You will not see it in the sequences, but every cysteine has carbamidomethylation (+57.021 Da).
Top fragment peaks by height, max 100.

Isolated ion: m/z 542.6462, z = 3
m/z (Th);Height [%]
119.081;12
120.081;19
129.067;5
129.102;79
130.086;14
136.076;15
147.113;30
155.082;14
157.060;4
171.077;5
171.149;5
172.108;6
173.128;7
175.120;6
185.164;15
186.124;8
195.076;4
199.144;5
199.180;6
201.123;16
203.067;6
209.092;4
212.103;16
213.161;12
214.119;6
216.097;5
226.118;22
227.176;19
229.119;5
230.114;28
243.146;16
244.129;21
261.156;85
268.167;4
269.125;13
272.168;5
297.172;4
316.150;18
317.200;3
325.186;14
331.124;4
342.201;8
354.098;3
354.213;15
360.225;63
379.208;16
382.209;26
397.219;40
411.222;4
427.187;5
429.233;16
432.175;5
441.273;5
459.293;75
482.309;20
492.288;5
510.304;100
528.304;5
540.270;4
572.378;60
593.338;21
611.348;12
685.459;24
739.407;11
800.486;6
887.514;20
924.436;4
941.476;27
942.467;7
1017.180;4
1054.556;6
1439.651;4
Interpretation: KGGPGITQSDLLVVNK
Match probability: 99%
Share of listed intensity explained: 86%
Source protein: CobW/HypB/UreG nucleotide-binding domain-containing protein (BJF96_g7921, A0A2J8DSP8)
Protein's organism: Verticillium dahliae
Residues the ladder does not order: K1-G2, P4-G5
Explained peaks:
- y1-H2O, 129.102
- y1-NH3, 130.086
- y1, 147.113
- int. GP, 155.082
- int. VV-CO, 171.149
- int. LV-CO, 185.164
- b2, 186.124
- int. VV, 199.144
- int. LL-CO, 199.180
- int. DL-CO, 201.123
- int. SD, 203.067
- int. GGP, 212.103
- int. LV, 213.161
- int. VN, 214.119
- int. QS, 216.097
- b3-NH3, 226.118
- int. LL, 227.176
- int. DL, 229.119
- int. TQ, 230.114
- b3, 243.146
- y2-NH3, 244.129
- y2, 261.156
- int. PGI, 268.167
- int. GGPG, 269.125
- b7-H2O^2, 297.172
- int. SDL, 316.150
- int. GPGI, 325.186
- int. QSD, 331.124
- int. DLL, 342.201
- y3, 360.225
- b5-H2O, 379.208
- b5, 397.219
- int. SDLL, 429.233
- int. TQSD, 432.175
- int. DLLV, 441.273
- y4, 459.293
- a6, 482.309
- b6-H2O, 492.288
- b6, 510.304
- y5, 572.378
- b7-H2O, 593.338
- b7, 611.348
- y6, 685.459
- b8, 739.407
- y7, 800.486
- y8, 887.514
- b10-NH3, 924.436
- b10, 941.476
- b11, 1054.556

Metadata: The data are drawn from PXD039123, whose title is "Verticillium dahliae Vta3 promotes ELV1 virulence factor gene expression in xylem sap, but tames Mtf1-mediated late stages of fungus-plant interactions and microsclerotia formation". The sample analysed here came from Verticillium dahliae JR2. The study examines how the transcription factor Vta3 of the tomato wilt fungus Verticillium dahliae controls virulence genes and the regulator Mtf1. For proteomics, GFP-Trap pull-downs from the wild type, a free-GFP strain and a Vta3-GFP strain tested whether Mtf1 co-purifies with Vta3. The sample: strain: JR2; material: mycelium; medium: potato dextrose medium; time: 5 days growth; extract: GFP-Trap pull-down eluate. Digested with trypsin. Acquisition instrument: Q Exactive HF. Note that fragments of known charge are reported as if singly charged.